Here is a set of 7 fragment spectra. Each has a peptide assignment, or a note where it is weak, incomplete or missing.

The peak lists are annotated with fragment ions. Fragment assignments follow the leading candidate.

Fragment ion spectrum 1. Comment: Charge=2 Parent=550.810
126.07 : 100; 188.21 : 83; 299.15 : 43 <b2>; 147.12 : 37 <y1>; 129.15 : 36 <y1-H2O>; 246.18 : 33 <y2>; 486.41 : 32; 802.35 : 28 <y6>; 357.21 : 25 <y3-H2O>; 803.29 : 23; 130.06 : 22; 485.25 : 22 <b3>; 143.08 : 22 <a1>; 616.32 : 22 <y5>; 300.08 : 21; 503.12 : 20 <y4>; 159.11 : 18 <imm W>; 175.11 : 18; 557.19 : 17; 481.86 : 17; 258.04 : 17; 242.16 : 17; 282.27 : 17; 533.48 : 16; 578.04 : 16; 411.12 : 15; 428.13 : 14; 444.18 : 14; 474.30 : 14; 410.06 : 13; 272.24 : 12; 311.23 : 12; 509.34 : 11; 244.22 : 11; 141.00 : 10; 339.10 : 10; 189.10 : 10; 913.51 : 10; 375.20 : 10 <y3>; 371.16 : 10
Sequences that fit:
* K(ac)QWLQEVK - 0.95
Mods: acetylation on K1; Protein match: Aspartate aminotransferase, mitochondrial (Got2, P05202); Organism: Mus musculus; Order not fixed by the main ion series: K1-Q2

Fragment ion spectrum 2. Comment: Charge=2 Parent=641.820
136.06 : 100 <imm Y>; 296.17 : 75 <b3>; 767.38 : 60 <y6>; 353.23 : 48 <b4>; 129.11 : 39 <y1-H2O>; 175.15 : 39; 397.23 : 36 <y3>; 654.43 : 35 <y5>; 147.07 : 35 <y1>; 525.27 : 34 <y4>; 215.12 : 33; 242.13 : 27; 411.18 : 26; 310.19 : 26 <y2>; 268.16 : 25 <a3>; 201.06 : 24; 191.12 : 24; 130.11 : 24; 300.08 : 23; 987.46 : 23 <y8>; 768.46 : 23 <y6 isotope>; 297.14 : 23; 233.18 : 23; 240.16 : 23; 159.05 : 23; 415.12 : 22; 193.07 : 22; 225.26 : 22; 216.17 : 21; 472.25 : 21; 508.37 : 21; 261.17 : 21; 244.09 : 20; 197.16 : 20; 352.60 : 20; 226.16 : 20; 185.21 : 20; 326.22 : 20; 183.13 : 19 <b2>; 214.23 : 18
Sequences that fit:
* (-nh3)-QALGYLEQSYK - 0.99
Mods: ammonia loss on the N-terminus; Protein match: Nuclear pore complex protein Nup93 (Nup93, Q8BJ71); Organism: Mus musculus; Order not fixed by the main ion series: Q1-A2

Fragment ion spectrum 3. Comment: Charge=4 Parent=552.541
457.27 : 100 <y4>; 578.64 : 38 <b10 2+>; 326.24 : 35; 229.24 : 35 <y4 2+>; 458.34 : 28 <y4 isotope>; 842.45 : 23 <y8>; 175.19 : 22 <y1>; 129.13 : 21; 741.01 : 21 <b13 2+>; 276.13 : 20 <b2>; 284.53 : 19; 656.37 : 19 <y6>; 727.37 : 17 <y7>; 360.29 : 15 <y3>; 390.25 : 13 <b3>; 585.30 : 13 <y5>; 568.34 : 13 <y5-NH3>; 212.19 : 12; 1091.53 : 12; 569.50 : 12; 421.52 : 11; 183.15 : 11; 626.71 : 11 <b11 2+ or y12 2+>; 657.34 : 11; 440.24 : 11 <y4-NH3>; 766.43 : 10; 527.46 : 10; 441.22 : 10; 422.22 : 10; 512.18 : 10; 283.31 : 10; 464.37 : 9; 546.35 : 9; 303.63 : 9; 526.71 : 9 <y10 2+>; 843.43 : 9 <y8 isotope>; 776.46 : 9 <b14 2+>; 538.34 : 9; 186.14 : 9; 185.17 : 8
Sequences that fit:
* M(ox)KNPFAHLAEPLDAAQPGKR - 0.99
Mods: oxidation on M1; Protein match: Cytoplasmic aconitate hydratase (Aco1, P28271); Organism: Mus musculus; Order not fixed by the main ion series: M1-K2, P4-E10, P11-L12, G18-K19

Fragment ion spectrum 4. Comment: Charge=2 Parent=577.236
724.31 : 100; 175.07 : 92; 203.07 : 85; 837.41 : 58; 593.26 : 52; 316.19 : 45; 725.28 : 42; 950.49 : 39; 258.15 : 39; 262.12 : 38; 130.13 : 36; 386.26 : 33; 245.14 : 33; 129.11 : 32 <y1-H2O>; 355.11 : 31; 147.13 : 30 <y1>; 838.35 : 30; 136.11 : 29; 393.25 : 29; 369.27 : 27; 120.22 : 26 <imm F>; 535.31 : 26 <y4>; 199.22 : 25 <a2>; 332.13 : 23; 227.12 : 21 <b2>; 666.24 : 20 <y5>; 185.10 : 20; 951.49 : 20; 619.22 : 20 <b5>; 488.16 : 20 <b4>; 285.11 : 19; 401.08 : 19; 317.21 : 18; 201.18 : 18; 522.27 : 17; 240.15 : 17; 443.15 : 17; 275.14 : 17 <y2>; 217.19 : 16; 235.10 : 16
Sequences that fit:
* (-nh3)-QDFNMMEQK - 0.99
Mods: ammonia loss on the N-terminus; Protein match: Alpha-adducin (Add1, Q9QYC0); Organism: Mus musculus; Order not fixed by the main ion series: Q1-D2, F3-N4, M6-E7

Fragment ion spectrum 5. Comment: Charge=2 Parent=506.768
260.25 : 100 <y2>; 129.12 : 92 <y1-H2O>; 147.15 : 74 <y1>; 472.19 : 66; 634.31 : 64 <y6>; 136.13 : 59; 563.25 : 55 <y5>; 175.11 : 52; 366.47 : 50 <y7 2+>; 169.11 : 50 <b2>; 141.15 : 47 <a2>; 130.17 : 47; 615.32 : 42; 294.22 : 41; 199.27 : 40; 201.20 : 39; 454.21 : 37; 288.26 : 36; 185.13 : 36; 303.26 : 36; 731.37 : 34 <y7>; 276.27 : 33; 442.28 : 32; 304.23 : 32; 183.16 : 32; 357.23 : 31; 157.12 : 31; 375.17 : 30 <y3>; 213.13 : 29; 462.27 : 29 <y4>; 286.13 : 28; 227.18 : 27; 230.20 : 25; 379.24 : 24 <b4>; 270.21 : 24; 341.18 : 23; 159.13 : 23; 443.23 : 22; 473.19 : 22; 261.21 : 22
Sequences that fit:
* (-nh3)-QGLPATSDIK - 0.99
Mods: ammonia loss on the N-terminus; Protein match: Phospholipid-transporting ATPase IA (Atp8a1, P70704); Organism: Mus musculus; Order not fixed by the main ion series: Q1-G2

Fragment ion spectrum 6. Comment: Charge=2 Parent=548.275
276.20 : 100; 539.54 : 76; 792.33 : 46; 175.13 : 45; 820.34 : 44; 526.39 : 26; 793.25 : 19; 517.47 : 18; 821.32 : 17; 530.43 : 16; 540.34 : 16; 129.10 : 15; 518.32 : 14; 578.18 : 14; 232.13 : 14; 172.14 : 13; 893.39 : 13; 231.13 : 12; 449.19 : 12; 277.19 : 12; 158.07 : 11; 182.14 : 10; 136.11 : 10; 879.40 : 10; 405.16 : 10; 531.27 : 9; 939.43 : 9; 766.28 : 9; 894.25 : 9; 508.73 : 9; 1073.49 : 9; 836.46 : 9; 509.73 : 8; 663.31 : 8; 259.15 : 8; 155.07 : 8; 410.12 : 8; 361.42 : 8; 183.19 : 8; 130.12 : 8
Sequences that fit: no confident match

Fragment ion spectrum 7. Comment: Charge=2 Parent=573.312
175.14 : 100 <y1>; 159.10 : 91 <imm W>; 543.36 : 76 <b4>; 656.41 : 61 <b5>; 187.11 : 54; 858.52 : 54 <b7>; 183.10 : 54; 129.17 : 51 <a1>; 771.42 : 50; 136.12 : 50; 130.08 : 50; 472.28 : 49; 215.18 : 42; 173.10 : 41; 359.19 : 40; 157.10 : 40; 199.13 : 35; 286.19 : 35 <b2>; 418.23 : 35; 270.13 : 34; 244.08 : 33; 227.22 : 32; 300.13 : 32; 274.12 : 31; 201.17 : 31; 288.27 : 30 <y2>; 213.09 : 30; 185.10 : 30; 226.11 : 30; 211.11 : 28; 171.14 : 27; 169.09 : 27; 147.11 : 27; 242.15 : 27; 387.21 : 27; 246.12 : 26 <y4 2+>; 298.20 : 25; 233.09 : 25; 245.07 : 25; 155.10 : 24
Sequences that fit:
* REAWISDIR - 0.55
* EVANSTANLVK - 0.10
* something else - 0.35
The fragments do not clearly separate these candidates.

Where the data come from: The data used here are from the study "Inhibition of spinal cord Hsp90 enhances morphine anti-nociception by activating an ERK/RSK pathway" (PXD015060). Organism: Mus musculus. For these measurements the instrument was Orbitrap Fusion Lumos. Low-resolution MS/MS; allow 0.5 m/z on fragment masses.